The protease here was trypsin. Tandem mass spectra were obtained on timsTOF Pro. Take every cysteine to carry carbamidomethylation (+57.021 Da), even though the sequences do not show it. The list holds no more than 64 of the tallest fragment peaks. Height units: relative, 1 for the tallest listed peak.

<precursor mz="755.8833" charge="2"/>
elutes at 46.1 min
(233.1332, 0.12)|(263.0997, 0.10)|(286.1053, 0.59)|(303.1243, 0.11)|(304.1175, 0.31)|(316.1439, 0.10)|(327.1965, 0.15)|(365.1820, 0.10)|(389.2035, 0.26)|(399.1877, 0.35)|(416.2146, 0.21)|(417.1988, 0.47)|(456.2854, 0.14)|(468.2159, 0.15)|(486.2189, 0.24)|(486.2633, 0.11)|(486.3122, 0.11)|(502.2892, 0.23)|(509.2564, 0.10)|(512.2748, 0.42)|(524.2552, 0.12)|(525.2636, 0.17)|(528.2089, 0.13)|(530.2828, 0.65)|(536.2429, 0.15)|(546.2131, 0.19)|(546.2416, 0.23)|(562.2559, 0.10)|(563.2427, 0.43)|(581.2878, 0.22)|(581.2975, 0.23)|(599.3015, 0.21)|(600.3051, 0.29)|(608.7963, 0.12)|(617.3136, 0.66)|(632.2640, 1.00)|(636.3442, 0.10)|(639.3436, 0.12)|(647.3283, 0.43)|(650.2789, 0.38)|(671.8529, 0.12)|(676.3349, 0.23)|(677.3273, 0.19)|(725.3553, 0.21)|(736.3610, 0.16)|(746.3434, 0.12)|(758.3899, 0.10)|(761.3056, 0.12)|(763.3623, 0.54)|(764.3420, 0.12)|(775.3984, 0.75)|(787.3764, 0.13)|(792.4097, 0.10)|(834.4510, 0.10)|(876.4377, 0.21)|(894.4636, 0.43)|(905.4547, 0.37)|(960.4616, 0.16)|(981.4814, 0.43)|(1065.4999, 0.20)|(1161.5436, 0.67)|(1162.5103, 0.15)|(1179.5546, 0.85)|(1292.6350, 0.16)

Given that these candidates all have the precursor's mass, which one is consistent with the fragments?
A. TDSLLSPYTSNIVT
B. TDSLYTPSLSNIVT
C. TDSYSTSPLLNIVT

Which one? A, TDSLLSPYTSNIVT. The number of matched b and y ions is 9 for A, 5 for B and 4 for C.

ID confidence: 0.99
Interpreted peaks: y8 = 894.4636, y9 = 981.4814, b3 = 304.1175, b4 = 417.1988, b5 = 530.2828, b6 = 617.3136, b10 = 1065.4999, b11 = 1179.5546, b12 = 1292.6350, y8-H2O = 876.4377, b3-H2O = 286.1053, b4-H2O = 399.1877, b5-H2O = 512.2748, b6-H2O = 599.3015, b9-H2O = 960.4616, b11-H2O = 1161.5436, b11-NH3 = 1162.5103, a4 = 389.2035, a5 = 502.2892, int. TSNI = 416.2146, int. PYTSN = 563.2427, int. PYTSNI = 676.3349